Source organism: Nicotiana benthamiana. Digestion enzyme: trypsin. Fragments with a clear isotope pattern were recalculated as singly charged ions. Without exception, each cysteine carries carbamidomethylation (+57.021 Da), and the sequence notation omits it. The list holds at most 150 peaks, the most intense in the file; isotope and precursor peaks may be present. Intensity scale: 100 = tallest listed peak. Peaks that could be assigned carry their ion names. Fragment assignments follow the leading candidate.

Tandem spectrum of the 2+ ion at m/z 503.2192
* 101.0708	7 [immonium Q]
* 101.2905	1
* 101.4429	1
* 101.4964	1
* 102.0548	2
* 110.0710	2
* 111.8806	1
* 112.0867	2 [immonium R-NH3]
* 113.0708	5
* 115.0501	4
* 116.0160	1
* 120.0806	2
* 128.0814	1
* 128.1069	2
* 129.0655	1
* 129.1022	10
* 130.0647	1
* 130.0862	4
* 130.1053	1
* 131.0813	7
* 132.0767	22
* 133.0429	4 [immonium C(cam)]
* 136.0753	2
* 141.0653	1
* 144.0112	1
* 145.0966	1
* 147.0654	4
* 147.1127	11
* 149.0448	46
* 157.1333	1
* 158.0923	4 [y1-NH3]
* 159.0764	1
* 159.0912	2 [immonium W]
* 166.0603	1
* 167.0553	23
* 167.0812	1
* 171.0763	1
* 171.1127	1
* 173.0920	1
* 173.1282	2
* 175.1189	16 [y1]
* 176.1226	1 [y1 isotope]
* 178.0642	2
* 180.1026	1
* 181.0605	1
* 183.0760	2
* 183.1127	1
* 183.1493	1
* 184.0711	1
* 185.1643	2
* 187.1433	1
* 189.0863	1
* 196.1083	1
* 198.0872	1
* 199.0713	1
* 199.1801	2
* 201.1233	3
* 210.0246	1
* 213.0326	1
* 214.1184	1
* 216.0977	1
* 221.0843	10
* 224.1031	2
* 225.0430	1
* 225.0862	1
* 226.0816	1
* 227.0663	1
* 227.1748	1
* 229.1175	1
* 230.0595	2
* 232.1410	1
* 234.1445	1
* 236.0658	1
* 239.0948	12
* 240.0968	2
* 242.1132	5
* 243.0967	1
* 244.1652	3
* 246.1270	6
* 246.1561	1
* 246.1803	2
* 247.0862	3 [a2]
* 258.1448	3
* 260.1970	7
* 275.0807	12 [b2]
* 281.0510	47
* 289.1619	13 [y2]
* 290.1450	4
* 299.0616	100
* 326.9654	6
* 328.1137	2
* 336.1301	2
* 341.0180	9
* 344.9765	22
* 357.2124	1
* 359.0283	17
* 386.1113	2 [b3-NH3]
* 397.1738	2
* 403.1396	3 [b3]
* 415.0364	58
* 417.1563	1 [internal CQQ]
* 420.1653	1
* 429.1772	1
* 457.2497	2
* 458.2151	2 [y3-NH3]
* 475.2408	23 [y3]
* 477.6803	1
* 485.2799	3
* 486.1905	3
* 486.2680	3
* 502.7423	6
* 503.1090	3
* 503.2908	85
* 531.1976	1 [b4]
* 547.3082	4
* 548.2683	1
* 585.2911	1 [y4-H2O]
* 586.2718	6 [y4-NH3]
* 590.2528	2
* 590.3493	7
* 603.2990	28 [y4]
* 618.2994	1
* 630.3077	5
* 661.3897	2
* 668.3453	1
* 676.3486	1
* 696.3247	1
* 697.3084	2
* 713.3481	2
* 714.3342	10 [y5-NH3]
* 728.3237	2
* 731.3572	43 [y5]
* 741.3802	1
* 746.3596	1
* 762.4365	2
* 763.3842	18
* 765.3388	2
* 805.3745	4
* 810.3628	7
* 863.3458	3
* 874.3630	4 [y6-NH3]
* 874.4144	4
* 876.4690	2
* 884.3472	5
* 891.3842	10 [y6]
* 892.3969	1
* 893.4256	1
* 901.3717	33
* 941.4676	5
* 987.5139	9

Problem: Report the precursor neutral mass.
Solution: 1004.424 Da, obtained as 2 × (m/z − 1.00728).

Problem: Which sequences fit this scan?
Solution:
  NCQQWNR (confidence 0.99)

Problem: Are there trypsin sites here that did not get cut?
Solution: Missed cleavages: none.

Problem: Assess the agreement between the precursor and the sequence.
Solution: Expected m/z 503.2196; deviation -0.8 ppm.

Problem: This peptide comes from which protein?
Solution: Cell division cycle and apoptosis regulator protein 1 (LOC104220793, A0A1U7VYJ3, Nicotiana sylvestris), residues 660 to 666 (other genes whose proteins hold it: 2).